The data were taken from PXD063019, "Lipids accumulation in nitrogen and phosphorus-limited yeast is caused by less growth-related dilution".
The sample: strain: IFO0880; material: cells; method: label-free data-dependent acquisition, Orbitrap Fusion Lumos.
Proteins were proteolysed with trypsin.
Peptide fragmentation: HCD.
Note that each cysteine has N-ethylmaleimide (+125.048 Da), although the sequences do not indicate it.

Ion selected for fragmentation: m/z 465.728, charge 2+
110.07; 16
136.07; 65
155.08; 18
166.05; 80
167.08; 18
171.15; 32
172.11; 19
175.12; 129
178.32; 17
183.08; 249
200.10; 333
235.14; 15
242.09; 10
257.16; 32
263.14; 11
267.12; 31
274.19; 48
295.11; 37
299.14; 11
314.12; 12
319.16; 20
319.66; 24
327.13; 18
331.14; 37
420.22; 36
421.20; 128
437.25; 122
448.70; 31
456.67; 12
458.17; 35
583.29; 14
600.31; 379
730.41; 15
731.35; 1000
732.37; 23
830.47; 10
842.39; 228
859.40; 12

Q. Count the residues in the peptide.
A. It has 7 residues.

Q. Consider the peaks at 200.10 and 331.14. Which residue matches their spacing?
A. The interval measures 131.04 and matches methionine (M), residue mass 131.04.

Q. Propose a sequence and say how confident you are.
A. AQMYYVR [0.99]

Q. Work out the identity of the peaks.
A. 175.12 is y1, 274.19 is y2, 437.25 is y3, 600.31 is y4, 731.35 is y5, 859.40 is y6, 200.10 is b2, 331.14 is b3, 257.16 is y2-NH3, 420.22 is y3-NH3, 583.29 is y4-NH3, 842.39 is y6-NH3, 183.08 is b2-NH3, 314.12 is b3-NH3, 172.11 is a2, 235.14 is internal YV-CO, 263.14 is internal YV, 267.12 is internal MY-CO, 295.11 is internal MY, 299.14 is internal YY-CO, 327.13 is internal YY, 458.17 is internal MYY, 136.07 is immonium Y